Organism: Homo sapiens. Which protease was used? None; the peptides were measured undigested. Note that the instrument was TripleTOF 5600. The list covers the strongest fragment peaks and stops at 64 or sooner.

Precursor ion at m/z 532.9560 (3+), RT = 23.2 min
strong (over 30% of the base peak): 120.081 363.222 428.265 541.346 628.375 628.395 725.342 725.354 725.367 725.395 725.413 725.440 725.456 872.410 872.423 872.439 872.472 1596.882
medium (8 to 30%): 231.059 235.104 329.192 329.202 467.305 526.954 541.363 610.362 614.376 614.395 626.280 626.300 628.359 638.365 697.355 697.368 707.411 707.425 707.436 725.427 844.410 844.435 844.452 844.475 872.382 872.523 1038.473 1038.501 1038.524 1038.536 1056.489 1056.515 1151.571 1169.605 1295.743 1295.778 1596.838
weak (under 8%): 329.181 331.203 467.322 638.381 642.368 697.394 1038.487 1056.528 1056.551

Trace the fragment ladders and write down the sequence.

The precursor at m/z 532.9560 with charge 3+ has a neutral mass of 1595.846 Da.

y-ion ladder, read starting at the C-terminus, from H2O plus a proton (19.018):
y 329.192: +310.174 = unidentified residues
y 428.265: +99.073 = V
y 541.346: +113.081 = L/I
y 628.375: +87.029 = S
y 725.427: +97.052 = P
y 1295.743: +570.316 = unidentified residues
Remainder from the last y ion to MH+: 301.11 = a gap, perhaps D + W

With a proton (1.007) as the starting point, the b ladder from the N-terminus reads:
b2 231.059: +230.052 = maybe D + D
b 626.280: +395.221 = unidentified residues
b 725.354: +99.074 = V
b 872.423: +147.069 = F
b 1056.515: +184.092 = a gap, perhaps P + S
b 1169.605: +113.090 = L/I

The complement of y 1295.743 lies 71.06 from b 231.059: A
The complement of y 1295.743 lies 324.16 from b 626.280: unidentified residues

These steps get as far as {230.052}A{324.16}VFPSLV{310.174}, leaving the gaps open. L stands for leucine or isoleucine, which have the same mass.

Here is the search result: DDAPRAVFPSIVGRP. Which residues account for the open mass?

- DD: calculated 230.054, observed 230.052
- PRA: calculated 324.191, observed 324.16
- GRP: calculated 310.175, observed 310.174
Its calculated mass is 1595.842 Da, and the precursor gives 1595.846.

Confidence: 99%
Identified fragments: 329.192 = y3, 428.265 = y4, 541.346 = y5, 628.375 = y6, 725.427 = y7, 363.222 = y7 2+, 872.523 = y8, 1295.743 = y12, 231.059 = b2, 626.280 = b6, 725.354 = b7, 872.423 = b8, 1056.515 = b10, 1169.605 = b11, 610.362 = y6-H2O, 707.425 = y7-H2O, 1038.501 = b10-H2O, 1151.571 = b11-H2O, 626.300 = b12-NH3 2+, 697.355 = a7, 844.435 = a8, 526.954 = precursor-H2O 3+, 1596.838 = precursor, 120.081 = immonium F